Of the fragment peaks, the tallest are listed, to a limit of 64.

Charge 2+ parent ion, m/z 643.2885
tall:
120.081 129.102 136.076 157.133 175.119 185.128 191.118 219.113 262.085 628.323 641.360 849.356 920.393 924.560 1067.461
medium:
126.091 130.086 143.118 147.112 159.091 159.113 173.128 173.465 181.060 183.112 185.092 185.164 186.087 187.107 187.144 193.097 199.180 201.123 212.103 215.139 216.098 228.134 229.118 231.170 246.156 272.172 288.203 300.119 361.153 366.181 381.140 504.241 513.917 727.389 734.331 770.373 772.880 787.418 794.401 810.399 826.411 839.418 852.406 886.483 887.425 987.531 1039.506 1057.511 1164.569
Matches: {"AFFADTEEEAR": "99%"}
PTMs: none | Theoretical neutral mass: 1284.5622 Da | Mass error: +0.2 ppm | Explained intensity: 30% | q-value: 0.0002 | Precursor neutral mass: 1284.562 Da
Fragment assignments: 120.081 (F immonium), 191.118 (a_2), 920.393 (y_8), 1067.461 (y_9), 849.356 (y_7), 219.113 (b_2), 175.119 (y_1), 734.331 (y_6), 366.181 (b_3), 246.156 (y_2), 504.241 (y_4)

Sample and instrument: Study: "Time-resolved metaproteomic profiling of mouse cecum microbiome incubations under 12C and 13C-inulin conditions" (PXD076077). Enzyme used for proteolysis: trypsin. The mass spectrometer used was Orbitrap Fusion, with HCD as the fragmentation method.